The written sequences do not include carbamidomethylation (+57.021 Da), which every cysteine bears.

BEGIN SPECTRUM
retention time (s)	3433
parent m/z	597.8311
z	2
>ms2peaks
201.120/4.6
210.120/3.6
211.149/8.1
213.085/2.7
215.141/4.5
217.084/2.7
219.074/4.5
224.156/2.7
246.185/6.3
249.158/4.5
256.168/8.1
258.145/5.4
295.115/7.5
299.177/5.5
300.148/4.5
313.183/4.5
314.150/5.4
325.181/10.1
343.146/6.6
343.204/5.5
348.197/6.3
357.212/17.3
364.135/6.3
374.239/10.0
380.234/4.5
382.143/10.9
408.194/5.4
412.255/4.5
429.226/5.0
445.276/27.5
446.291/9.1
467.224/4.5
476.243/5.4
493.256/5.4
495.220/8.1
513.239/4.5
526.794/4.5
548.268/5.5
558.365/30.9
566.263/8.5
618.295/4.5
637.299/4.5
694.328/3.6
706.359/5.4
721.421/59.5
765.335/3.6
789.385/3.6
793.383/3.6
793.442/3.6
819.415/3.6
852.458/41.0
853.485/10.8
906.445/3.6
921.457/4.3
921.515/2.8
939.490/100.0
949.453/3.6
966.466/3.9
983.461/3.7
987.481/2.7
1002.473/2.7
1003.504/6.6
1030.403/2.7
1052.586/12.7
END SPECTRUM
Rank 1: AALSMYIAQVK (0.99)
Modifications: none; Calculated mass: 1193.6478 Da; Share of listed intensity explained: 62%; Cleavages seen: 8 of 10; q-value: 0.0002; Observed mass: 1193.648 Da; Stretches of unproven order: V10-K11
Matched peaks: {"246.185": "y2 +VK", "374.239": "y3 +Q", "445.276": "y4 +A", "558.365": "y5 +I", "721.421": "y6 +Y", "852.458": "y7 +M", "939.490": "y8 +S", "1052.586": "y9 +L", "526.794": "y9^2", "256.168": "b3 +AAL", "343.204": "b4 +S", "637.299": "b6 +MY", "357.212": "y3-NH3", "325.181": "b4-H2O", "364.135": "internal SMY-H2O", "382.143": "internal SMY", "408.194": "internal MYI", "412.255": "internal IAQV"}

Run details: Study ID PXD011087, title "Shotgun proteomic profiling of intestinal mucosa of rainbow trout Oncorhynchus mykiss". Sample: Oncorhynchus mykiss. Sample details: material: posterior intestinal mucosa; treatment: Yersinia ruckeri biotype 2 (A7959-11) bath exposure; time: 3 days post exposure; extract: FASP tryptic digest. enzyme=trypsin. Spectrometer: TripleTOF 5600.